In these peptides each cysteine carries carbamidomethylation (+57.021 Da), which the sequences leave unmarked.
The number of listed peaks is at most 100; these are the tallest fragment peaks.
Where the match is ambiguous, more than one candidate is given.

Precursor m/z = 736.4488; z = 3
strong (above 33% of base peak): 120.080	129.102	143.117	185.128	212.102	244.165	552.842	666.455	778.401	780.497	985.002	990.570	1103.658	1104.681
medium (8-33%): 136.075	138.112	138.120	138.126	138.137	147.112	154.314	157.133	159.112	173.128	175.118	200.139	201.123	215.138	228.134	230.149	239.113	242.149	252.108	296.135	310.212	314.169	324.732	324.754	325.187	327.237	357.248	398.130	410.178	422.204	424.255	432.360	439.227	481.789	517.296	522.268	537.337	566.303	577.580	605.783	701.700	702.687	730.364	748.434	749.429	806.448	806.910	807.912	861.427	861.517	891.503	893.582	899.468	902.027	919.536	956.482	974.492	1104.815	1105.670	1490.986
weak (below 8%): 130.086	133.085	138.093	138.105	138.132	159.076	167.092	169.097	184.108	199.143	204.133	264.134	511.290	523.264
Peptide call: LAGITIAHGGVIPNINPVLLPK
Chance of being right: 99%
Bond coverage: 11 of 21; Precursor neutral mass: 2206.325 Da; Cleavage: one end was not made by the enzyme; Residues the ladder does not order: L1-A2, I4-G10, P13-N14, P17-L19
Annotated peaks: y1-H2O (129.102); y1-NH3 (130.086); y1 (147.112); a2 (157.133); b2 (185.128); b3 (242.149); y2 (244.165); int(HGG) (252.108); int(VIP) (310.212); int(IPN) (325.187); y3 (357.248); int(VIPN) (424.255); int(PNIN) (439.227); y10 2+ (552.842); y6 (666.455); y7 (780.497); b10 (891.503); y8 (893.582); b11 (990.570); b12 (1103.658); y10 (1104.681)

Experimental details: The sample derives from Triticum aestivum. Sample details: material: leaf. The proteins were cleaved with trypsin. What were the spectra measured on? Orbitrap Fusion.